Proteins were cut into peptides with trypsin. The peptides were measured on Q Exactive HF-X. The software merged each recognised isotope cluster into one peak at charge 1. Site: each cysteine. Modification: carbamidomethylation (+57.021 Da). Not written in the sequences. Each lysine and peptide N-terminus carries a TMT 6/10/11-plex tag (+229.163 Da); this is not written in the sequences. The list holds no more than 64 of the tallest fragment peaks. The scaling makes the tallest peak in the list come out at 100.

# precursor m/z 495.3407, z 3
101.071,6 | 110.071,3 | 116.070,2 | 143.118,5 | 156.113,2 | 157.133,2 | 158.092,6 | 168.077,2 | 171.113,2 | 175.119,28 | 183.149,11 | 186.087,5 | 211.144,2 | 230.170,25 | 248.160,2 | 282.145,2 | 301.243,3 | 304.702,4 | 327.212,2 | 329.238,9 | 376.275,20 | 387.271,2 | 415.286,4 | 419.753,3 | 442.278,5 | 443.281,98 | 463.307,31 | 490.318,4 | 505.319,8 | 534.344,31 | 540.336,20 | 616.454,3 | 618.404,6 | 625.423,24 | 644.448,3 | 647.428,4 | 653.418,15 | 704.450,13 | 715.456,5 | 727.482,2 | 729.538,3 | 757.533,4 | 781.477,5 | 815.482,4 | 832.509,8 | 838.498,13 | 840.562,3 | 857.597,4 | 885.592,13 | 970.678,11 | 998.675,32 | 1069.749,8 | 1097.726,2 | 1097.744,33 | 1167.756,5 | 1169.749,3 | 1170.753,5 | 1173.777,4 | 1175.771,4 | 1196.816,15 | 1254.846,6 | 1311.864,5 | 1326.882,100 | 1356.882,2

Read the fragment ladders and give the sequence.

Given a precursor m/z of 495.3407 and a charge of 3+, the neutral mass equals 1483.000 Da.

y series, read from the C-terminus, beginning at water plus a proton (19.018):
y1 175.119: +156.101 = R
y3 387.271: +212.152 = a gap that could be L/I + V
y ion 727.482: +340.211 = residues not identified by this step
y ion 840.562: +113.080 = L/I
Intact peptide (MH+) less the final y ion: 643.45 = a gap that could be G + K(+229.16), after taking off the terminal +229.16

b ions: N-terminus first, starting mass one proton (1.007):
b2 644.448: +643.441 = a gap that could be G + K(+229.16), after taking off the terminal +229.16
b3 757.533: +113.085 = L/I
b4 885.592: +128.059 = Q
b5 998.675: +113.083 = L/I
b6 1097.744: +99.069 = V
b7 1196.816: +99.072 = V
MH+ less water exceeds the last b ion by 269.18, corresponding to a gap that could be L/I + R

The complement of y 175.119 lies 113.08 from b 1196.816: L/I

Combined: [643.441 Da]LQLVVLR. These steps give only the mass of each gap. L is written for L/I.

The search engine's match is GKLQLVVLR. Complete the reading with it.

(tmt)-GK(tmt) accounts for the 643.441 gap (calc. 643.442).
The peptide's calculated mass is 1483.002 Da.

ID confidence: 99%
Annotated peaks: 1097.744 -> b6, 998.675 -> b5, 175.119 -> y1, 230.170 -> tag ion, 1196.816 -> b7, 885.592 -> b4, 970.678 -> a5, 1069.749 -> a6, 101.071 -> Q immonium, 158.092 -> y1-NH3, 857.597 -> a4, 757.533 -> b3, 729.538 -> a3, 840.562 -> y7, 644.448 -> b2, 616.454 -> a2, 727.482 -> y6, 387.271 -> y3